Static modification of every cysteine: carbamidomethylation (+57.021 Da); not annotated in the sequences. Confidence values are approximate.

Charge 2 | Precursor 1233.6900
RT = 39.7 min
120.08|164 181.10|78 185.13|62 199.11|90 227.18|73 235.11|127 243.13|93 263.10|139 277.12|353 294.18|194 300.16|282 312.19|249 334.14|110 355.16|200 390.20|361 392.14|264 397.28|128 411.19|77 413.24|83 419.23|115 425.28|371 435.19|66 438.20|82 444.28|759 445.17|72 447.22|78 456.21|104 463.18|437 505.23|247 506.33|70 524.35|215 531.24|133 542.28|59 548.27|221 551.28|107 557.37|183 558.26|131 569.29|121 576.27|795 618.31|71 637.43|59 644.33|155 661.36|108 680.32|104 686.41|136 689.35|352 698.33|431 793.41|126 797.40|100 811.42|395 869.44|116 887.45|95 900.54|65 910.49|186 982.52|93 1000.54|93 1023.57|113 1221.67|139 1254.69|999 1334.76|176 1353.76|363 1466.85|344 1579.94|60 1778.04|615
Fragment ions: 1254.69: y11+ | 576.27: b5+ | 444.28: y4+ | 1778.04: y16+ | 463.18: int(ADFE) | 698.33: int(PEQTIE) | 425.28: int(LPTI) | 1353.76: y12+ | 390.20: int(FEL) | 277.12: int(FE) | 689.35: b6+ | 1466.85: y13+ | 300.16: b3+ | 392.14: int(DFE) | 312.19: int(LPT) | 505.23: int(DFEL) | 548.27: a5+ | 524.35: int(PTIIV) | 355.16: int(PEQ) | 294.18: int(LPT-H2O) | 557.37: y5+ | 120.08: imm(F) | 263.10: int(DF) | 686.41: y6+ | 558.26: b5-H2O+ | 235.11: int(DF-CO) | 569.29: int(PEQTI) | 869.44: b8-H2O+ | 419.23: a4+ | 334.14: int(ADF) | 661.36: a6+ | 456.21: int(PEQT) | 887.45: b8+ | 982.52: b9-H2O+ | 1000.54: b9+ | 243.13: int(EL) | 199.11: int(PT) | 447.22: b4+ | 181.10: int(PT-H2O) | 227.18: int(II) | 900.54: y8+ | 185.13: b2+ | 1579.94: y14+
Putative peptide: IADFELPTIIVPEQTIEIPSIK, probability 0.99
Cleavages seen: 13 of 21; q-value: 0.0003; Source protein: Apolipoprotein B-100 (APOB, P04114); Neutral mass: 2465.365 Da; Order not fixed by the main ion series: I1-A2, P7-T8, P12-Q14, T15-I16, P19-K22

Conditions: The sample is from Homo sapiens. Serum diluted in 8 M urea, reduced (DTT), alkylated (IAA), trypsin digested, SepPak desalted; 500 ng on EASY-nLC 1200 with 40 cm C18 column, Q Exactive HF, data-dependent top-15 HCD. Sample details: material: cord blood serum; clinical group: HLA-conferred type 1 diabetes risk; time: birth. Cleavage enzyme: trypsin. Setup: Q Exactive HF, HCD.